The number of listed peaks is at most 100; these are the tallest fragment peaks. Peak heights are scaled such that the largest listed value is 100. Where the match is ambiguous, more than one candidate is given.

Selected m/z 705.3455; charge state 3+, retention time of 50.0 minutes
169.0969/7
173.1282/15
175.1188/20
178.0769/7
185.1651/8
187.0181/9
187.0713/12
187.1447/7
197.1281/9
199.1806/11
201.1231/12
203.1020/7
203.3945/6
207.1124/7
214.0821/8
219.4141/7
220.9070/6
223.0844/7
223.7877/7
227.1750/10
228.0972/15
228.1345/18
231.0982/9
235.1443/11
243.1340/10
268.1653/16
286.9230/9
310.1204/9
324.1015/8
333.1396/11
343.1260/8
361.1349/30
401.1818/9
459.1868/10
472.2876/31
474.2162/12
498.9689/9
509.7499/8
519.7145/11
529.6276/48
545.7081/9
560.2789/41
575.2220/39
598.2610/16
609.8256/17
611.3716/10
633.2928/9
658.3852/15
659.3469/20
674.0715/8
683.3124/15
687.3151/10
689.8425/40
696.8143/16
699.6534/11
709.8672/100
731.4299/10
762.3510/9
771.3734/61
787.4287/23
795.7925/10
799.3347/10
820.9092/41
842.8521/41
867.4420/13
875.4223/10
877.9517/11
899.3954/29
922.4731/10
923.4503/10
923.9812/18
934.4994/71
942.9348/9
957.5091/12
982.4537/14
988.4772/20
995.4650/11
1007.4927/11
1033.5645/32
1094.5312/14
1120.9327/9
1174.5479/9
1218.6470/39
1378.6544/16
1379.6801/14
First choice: SSGEIVYC[Carbamidomethyl]GQVFEK[Carboxymethyl]SPLR
Match probability: 75%
Other possibilities: n/a
Peak identities: y1 = 175.1188; b3-H2O = 214.0821; y4-NH3++ = 228.1345; a4 = 333.1396; b4-H2O = 343.1260; b4 = 361.1349; y4 = 472.2876; b5 = 474.2162; y10++ = 609.8256; y5 = 658.3852; y11++ = 689.8425; y12++ = 771.3734; y6 = 787.4287; y13++ = 820.9092; y7 = 934.4994; y8 = 1033.5645; y10 = 1218.6470

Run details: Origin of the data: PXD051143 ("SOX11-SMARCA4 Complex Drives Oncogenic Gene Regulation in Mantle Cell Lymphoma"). The sample was taken from Homo sapiens. Recorded for this sample: strain: JVM2; material: nuclear protein extract; genotype: BioID2 only (control); treatment: doxycycline 0.1 ug/mL and biotin 50 uM; time: 24 h; extract: streptavidin pull-down of biotinylated proteins. For digestion, trypsin was used. Which instrument and fragmentation? Orbitrap Fusion Lumos and HCD.